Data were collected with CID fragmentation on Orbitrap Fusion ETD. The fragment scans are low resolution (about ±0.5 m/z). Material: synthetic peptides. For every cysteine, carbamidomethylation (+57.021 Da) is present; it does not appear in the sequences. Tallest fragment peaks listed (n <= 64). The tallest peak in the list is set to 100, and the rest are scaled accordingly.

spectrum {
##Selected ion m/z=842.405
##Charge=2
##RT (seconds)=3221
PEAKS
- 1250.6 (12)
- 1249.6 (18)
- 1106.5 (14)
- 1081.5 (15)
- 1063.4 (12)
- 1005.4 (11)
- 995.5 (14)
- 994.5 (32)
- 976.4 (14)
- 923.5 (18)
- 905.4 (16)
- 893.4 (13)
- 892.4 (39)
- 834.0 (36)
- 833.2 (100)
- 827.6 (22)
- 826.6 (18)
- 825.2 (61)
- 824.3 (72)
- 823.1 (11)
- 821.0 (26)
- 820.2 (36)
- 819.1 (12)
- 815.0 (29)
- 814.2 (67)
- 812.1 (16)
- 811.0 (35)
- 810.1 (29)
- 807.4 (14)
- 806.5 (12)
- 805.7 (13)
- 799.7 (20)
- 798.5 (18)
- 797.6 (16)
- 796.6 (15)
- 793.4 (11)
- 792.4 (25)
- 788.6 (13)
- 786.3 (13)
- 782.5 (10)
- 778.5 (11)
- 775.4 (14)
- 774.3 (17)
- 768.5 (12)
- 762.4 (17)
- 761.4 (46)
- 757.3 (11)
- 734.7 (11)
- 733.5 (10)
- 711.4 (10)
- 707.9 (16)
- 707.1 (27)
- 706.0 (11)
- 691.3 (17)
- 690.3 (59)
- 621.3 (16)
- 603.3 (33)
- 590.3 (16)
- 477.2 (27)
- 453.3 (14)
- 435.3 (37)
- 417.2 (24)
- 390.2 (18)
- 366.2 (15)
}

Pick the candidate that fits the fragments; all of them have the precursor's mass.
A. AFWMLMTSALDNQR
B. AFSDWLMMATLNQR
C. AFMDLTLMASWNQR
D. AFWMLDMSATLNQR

C.

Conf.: very high, 99%
Ion assignments: y3 = 417.2, y4 = 603.3, y5 = 690.3, y5 iso1 = 691.3, y12²⁺ = 733.5, y6 = 761.4, y6 iso1 = 762.4, b7 = 792.4, b7 iso1 = 793.4, p-H2O²⁺ = 833.2, y7 = 892.4, y7 iso1 = 893.4, b8-H2O = 905.4, b8 = 923.5, b9-H2O = 976.4, b9 = 994.5, b9 iso1 = 995.5, y8 = 1005.4, b10 = 1081.5, y9 = 1106.5, b11-H2O = 1249.6, b11-H2O iso1 = 1250.6